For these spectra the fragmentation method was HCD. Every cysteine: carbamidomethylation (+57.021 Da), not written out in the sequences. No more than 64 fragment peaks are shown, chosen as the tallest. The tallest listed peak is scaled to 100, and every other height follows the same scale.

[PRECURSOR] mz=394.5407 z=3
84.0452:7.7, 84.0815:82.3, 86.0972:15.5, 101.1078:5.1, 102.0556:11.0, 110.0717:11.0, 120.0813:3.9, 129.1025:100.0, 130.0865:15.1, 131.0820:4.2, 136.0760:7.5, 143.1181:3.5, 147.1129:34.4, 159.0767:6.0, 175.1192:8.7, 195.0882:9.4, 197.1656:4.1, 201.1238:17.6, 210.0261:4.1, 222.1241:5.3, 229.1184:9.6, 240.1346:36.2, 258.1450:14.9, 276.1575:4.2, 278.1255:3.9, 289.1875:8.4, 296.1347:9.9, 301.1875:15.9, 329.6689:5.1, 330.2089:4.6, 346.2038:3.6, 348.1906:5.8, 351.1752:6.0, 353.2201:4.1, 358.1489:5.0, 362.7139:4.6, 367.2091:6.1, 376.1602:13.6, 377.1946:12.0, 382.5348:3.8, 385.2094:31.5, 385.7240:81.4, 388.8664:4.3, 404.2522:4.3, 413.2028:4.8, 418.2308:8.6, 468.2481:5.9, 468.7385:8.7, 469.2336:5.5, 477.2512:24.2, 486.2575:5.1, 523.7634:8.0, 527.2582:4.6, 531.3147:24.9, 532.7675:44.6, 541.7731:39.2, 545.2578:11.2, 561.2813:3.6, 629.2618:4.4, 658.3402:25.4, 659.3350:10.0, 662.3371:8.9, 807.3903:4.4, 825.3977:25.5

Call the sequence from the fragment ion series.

For precursor m/z 394.5407 and charge 3+: neutral mass 1180.600 Da.

y ladder, starting at 19.018 for water plus a proton, read from the C-terminus:
y1 147.1129: +128.0951 = K
y2 276.1575: +129.0446 = E
y3 404.2522: +128.0947 = K
y5 662.3371: +258.0849 = a mass that would fit E + E
y6 825.3977: +163.0606 = Y
Subtracting the last y ion from MH+: 356.21 = an open gap

Reading, N- to C-terminus: [356.21]Y[258.0849]KEK (unresolved stretches are given as masses).

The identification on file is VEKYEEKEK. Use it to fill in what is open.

VEK weighs 356.206, for the gap of 356.21.
EE weighs 258.085, for the gap of 258.0849.
Total: 1180.598 Da calculated, 1180.600 Da from the precursor.

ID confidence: 99%
Explained peaks:
* 129.1025 = y1-H2O+
* 84.0815 = imm(K-NH3)
* 532.7675 = y8-H2O++
* 541.7731 = y8++
* 147.1129 = y1+
* 825.3977 = y6+
* 477.2512 = y7++
* 201.1238 = a2+
* 130.0865 = y1-NH3+
* 258.1450 = y2-H2O+
* 102.0556 = imm(E)
* 229.1184 = b2+
* 662.3371 = y5+
* 468.7385 = y7-NH3++
* 84.0452 = imm(E-H2O)
* 136.0760 = imm(Y)
* 468.2481 = y7-H2O++
* 101.1078 = imm(K)
* 413.2028 = y6++
* 807.3903 = y6-H2O+
* 388.8664 = precursor-NH3+++
* 404.2522 = y3+
* 276.1575 = y2+